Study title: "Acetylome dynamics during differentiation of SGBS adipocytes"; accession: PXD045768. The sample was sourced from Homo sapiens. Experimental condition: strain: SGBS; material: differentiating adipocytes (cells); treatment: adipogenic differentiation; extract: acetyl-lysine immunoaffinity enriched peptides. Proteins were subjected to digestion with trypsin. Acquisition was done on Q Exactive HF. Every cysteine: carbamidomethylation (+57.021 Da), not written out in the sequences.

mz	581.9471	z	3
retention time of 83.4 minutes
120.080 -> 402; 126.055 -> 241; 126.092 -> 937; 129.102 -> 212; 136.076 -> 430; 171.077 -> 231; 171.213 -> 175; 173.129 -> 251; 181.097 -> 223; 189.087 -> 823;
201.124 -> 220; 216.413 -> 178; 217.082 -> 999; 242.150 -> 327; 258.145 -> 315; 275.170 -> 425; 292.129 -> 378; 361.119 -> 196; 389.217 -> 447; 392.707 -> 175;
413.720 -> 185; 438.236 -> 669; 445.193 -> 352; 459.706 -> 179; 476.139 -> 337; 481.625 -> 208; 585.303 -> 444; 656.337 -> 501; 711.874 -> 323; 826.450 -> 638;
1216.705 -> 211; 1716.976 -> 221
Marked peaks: y2 (275.17), y3 (438.24), y4 (585.30), y5 (656.34), y6 (826.45), y6^2+ (413.72), b2 (217.08), b4 (445.19), y1-18 (129.10), y2-17 (258.15), a2 (189.09), int. K[+42.0106]A (242.15), int. YQ (292.13), int. DMN (361.12), int. K[+42.0106]AF (389.22), F immonium (120.08), K(ac)-17 immonium (126.09), Y immonium (136.08)
Proposed peptide: SEIDMNDIK[+42.0106]AFYQK
Confidence: firm, 99%
Chemical formula: C77H118N18O26S
Calculated mass: 1742.8185 Da
Precursor error: +0.5 ppm
Backbone bonds with an ion: 7 of 13
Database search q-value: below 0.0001
Protein match: Annexin A1 (ANXA1, P04083)
Position in protein: 304-317
Precursor neutral mass: 1742.819 Da